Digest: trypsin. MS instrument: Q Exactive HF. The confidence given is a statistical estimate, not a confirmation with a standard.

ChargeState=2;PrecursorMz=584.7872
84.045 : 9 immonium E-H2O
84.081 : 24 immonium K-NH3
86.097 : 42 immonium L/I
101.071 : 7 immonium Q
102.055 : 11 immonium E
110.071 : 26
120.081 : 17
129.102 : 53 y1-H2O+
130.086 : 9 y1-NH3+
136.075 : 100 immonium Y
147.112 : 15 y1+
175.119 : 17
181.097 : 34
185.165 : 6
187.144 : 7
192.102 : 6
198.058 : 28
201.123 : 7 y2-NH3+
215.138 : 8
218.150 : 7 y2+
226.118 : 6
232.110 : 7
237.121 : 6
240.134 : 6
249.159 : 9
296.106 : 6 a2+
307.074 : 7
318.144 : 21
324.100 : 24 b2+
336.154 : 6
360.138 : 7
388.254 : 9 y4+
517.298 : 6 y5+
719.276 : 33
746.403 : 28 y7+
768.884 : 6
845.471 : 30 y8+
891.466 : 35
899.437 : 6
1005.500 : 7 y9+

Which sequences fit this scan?
YC(cam)VTQEGLAK (99%)

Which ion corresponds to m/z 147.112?
It is y1+ at m/z 147.112: the last residue (K), charge 1+.